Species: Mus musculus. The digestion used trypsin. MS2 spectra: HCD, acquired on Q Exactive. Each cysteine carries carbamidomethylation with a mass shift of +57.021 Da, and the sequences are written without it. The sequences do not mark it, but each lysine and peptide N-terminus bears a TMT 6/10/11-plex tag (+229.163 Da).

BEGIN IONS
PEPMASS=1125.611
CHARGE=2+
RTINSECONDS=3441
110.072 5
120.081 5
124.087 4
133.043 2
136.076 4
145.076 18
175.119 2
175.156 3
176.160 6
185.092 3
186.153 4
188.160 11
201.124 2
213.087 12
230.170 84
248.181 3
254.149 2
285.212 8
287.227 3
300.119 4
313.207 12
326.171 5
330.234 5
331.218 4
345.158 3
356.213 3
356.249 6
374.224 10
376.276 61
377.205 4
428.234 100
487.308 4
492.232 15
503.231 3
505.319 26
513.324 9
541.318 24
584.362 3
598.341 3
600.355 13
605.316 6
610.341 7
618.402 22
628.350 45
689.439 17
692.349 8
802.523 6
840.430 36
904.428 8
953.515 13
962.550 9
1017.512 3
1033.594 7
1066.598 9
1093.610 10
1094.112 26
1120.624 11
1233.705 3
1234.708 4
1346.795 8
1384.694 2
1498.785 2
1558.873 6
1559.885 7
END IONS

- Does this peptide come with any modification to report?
  Yes. Modification(s): oxidation on M1.

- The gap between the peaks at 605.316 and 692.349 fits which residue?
  The observed gap, 87.033, agrees with the residue mass of serine (S), 87.032.

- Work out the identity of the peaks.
  y1 +K 376.28 | y2 +E 505.32 | y3 +L 618.40 | y4 +A 689.44 | y5 +L 802.52 | y6 +C 962.55 | y7 +A 1033.59 | y8 +S 1120.62 | y9 +I 1233.71 | y10 +L 1346.80 | y12 +PD 1558.87 | b1 +M(ox) 377.21 | b2 +D 492.23 | b3 +L 605.32 | b4 +S 692.35 | b6 +PD 904.43 | b7 +L 1017.51 | y2-18 487.31 | b2-64 428.23 | b3-64 541.32 | b4-64 628.35 | b6-64 840.43 | b7-64 953.52 | b8-64 1066.60 | b11-64 1384.69 | precursor-64^2+ 1093.61 | SPD internal 300.12 | PDL internal 326.17 | ACL internal 345.16 | immonium C(cam) 133.04 | cleaved tag 230.17 | precursor-64^2+ isotope 1094.11 | y9 isotope 1234.71 | y12 isotope 1559.89

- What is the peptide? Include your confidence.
  M(ox)DLSPDLISACLALEK
Reliability: 99%
Competing matches: none found

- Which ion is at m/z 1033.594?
  Ion: y7. m/z: 1033.594. Corresponds to the last 7 residues (ACLALEK), charge 1+.

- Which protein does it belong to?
  KN motif and ankyrin repeat domain-containing protein 2 (Kank2, Q8BX02), residues 580 to 595.

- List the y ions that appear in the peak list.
  y1, y2, y3, y4, y5, y6, y7, y8, y9, y10 and y12.